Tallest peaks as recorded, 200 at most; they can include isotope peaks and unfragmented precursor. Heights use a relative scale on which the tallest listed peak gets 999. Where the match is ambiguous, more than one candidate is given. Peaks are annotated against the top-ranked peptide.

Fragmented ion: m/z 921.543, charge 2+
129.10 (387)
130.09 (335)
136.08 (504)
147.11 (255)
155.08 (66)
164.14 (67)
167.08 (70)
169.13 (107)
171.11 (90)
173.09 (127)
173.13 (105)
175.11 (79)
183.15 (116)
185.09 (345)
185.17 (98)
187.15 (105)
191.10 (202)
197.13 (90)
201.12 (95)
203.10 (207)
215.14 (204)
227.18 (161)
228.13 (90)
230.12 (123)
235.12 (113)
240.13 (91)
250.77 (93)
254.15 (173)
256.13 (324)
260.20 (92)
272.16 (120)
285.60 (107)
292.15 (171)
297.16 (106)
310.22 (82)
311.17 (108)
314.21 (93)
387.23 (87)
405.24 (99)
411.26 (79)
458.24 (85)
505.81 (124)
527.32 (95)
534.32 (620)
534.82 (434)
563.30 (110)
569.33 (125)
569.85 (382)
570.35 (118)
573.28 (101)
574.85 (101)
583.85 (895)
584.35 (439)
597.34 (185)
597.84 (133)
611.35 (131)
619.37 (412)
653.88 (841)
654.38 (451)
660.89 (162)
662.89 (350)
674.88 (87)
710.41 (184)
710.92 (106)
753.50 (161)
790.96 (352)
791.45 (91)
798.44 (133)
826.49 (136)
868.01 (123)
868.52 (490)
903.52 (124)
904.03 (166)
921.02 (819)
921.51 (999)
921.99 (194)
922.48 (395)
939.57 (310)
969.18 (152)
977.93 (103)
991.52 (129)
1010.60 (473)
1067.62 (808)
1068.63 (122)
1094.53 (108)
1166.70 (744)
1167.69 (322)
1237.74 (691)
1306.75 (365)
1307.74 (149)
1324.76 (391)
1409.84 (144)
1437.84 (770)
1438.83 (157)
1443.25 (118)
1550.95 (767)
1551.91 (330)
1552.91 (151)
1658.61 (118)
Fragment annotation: 171.11 = int(VA) | 173.09 = y2-H2O | 173.13 = int(SL-CO) | 175.11 = int(TT-CO) | 185.09 = int(TT-H2O) | 187.15 = int(LT-CO) | 191.10 = y2 | 197.13 = int(LT-H2O) | 201.12 = int(SL) | 203.10 = int(TT) | 215.14 = int(LT) | 227.18 = int(LL) | 228.13 = int(AGV) | 254.15 = int(ASL-H2O) | 272.16 = int(ASL) | 292.15 = y3 | 314.21 = int(SLL) | 387.23 = y4-H2O | 405.24 = y4 | 505.81 = b10++ | 534.32 = b11++ | 534.82 = b11++ M+1 | 574.85 = b12-H2O++ | 583.85 = b12++ | 584.35 = b12++ M+1 | 619.37 = b13++ | 653.88 = b14-H2O++ | 654.38 = b14-H2O++ M+1 | 662.89 = b14++ | 710.41 = b15-H2O++ | 710.92 = b15-H2O++ M+1 | 753.50 = b7 | 826.49 = b17++ | 868.01 = b18-H2O++ | 868.52 = b8 | 903.52 = y10 | 939.57 = b9 | 1010.60 = b10 | 1067.62 = b11 | 1068.63 = b11 M+1 | 1166.70 = b12 | 1167.69 = b12 M+1 | 1237.74 = b13 | 1306.75 = b14-H2O | 1307.74 = b14-NH3 | 1324.76 = b14 | 1437.84 = b15 | 1438.83 = b15 M+1 | 1550.95 = b16
Potential peptides:
* VVRTALLDAAGVASLLTTA [0.99]
Formula: C81H144N22O26
Monoisotopic mass: 1841.0622 Da
Cleavages seen: 11 of 18
Taxon: Mus musculus
Measured neutral mass: 1841.071 Da
Specificity: one end was not made by the enzyme
Order taken from the database: V1-L7, T18-A19

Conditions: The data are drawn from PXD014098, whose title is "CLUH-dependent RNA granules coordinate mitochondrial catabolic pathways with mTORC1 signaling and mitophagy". Source organism: Mus musculus. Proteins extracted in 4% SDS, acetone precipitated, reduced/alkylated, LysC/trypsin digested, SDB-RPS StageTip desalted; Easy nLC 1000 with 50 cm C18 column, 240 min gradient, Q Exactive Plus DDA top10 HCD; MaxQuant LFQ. Sample details: material: primary hepatocytes; genotype: liver-specific Cluh knockout. The proteins underwent trypsin digestion. Fragmentation type: HCD.